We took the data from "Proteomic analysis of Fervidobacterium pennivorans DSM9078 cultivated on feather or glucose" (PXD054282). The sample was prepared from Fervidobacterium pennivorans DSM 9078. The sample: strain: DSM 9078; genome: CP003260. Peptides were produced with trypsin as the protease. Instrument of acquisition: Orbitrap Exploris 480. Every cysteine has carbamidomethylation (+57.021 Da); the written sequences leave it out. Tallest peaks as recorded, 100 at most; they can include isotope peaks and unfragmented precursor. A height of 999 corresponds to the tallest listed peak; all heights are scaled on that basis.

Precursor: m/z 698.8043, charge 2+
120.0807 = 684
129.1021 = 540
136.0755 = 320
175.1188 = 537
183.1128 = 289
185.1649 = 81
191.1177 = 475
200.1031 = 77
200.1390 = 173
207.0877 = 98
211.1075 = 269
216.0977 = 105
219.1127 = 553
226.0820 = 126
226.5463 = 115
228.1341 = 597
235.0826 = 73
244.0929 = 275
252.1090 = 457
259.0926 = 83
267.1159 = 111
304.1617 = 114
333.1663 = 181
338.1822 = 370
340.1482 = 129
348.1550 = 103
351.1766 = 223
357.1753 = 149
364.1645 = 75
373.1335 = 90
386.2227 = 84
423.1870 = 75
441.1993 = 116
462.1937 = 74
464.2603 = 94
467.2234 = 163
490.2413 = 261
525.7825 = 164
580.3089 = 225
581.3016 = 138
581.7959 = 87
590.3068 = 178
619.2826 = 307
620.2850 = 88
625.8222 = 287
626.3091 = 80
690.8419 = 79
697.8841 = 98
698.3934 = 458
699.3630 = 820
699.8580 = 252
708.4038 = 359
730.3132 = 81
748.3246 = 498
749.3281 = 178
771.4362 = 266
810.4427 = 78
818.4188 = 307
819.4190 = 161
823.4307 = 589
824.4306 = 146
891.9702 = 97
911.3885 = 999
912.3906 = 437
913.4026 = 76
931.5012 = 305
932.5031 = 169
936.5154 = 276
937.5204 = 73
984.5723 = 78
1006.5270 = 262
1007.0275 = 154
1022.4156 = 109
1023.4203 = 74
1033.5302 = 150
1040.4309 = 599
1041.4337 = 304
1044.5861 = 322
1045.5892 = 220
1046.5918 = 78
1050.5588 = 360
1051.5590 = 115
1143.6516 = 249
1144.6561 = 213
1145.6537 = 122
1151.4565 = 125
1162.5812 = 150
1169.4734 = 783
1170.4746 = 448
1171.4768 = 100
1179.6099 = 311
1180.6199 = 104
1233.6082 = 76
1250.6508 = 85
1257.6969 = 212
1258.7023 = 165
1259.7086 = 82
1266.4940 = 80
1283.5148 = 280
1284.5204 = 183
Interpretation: LNEEYEEWER
ID confidence: 0.99
Theoretical neutral mass: 1395.5943 Da | Mass error: -0.2 ppm | Matched intensity: 36% | Organism: Fervidobacterium pennivorans | Measured neutral mass: 1395.594 Da
Interpreted peaks: 136.0755 = imm. Y | 175.1188 = y1 | 200.1390 = a2 | 211.1075 = b2-NH3 | 228.1341 = b2 | 304.1617 = y2 | 340.1482 = b3-NH3 | 357.1753 = b3 | 373.1335 = int. NEE | 490.2413 = y3 | 619.2826 = y4 | 620.2850 = y4 M+1 | 730.3132 = y5-H2O | 748.3246 = y5 | 749.3281 = y5 M+1 | 911.3885 = y6 | 912.3906 = y6 M+1 | 1022.4156 = y7-H2O | 1023.4203 = y7-H2O M+1 | 1040.4309 = y7 | 1041.4337 = y7 M+1 | 1151.4565 = y8-H2O | 1169.4734 = y8 | 1170.4746 = y8 M+1 | 1171.4768 = y8 M+2 | 1266.4940 = y9-NH3 | 1283.5148 = y9 | 1284.5204 = y9 M+1